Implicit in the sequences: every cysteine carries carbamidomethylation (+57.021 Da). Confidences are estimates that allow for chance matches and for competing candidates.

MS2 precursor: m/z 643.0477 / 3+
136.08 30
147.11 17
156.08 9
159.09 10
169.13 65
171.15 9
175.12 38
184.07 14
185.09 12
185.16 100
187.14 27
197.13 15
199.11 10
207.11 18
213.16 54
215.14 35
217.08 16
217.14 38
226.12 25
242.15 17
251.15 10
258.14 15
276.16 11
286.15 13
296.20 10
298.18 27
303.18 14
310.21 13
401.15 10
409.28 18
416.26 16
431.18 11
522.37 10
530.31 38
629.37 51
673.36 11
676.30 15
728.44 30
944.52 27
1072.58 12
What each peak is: 175.12 y1 +R, 303.18 y2 +Q, 416.26 y3 +L, 530.31 y4 +N, 629.37 y5 +V, 728.44 y6 +V, 944.52 y8 +SE, 1072.58 y9 +Q, 213.16 b2 +LV, 286.15 y2-NH3, 409.28 b4-H2O, 522.37 b5-H2O, 185.16 a2, 187.14 internal LT-CO, 197.13 internal LT-H2O, 215.14 internal LT, 217.08 internal SE, 242.15 internal LQ
First choice: LVLTITTLQSEVVNLQR, confident, 99%
Error: +3.3 ppm | Share of listed intensity explained: 58% | Order taken from the database: L1-V2, L3-L8, S10-E11

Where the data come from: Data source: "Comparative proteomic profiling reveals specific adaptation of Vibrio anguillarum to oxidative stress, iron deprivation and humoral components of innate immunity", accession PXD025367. Sample details: organism: Vibrio anguillarum. The sample was digested using trypsin. Fragment spectra were generated by HCD and measured on Q Exactive.